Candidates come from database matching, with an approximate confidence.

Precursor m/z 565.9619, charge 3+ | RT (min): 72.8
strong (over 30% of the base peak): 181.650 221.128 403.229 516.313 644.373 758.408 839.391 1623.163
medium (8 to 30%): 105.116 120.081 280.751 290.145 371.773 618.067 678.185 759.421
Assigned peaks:
290.145 → y2 +DR
403.229 → y3 +I
516.313 → y4 +I
644.373 → y5 +Q
758.408 → y6 +N
839.391 → b7
221.128 → a2
120.081 → immonium F
Candidate sequences:
- TFQYEGLVNQIIDR (confidence 90%)
Formula: C76H118N20O24
Calculated monoisotopic mass: 1694.8628 Da
Error: +0.6 ppm
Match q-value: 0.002
Protein: Small ribosomal subunit protein uS4c (rps4, P56799)
Location: 168-181
Protein's organism: Arabidopsis thaliana

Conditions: Organism(s): Arabidopsis thaliana. GFP-Trap immunoprecipitation followed by mass spectrometry was used to identify proteins interacting with the GYF1 protein, which regulates FLC mRNA decay and translation and thereby flowering time in Arabidopsis. One-week-old gyf-1 seedlings complemented with pGYF1-GYF1-GFP were compared with wild-type seedlings lacking the GFP fusion, which served as a background control. Recorded for this sample: material: seedlings; time: 1 week old; genotype: wild type; treatment: GFP-Trap pull-down; extract: GFP-Trap immunoprecipitate, on-bead digest. The enzyme used for digestion was trypsin. Precursors were fragmented using HCD; instrument: Orbitrap Eclipse.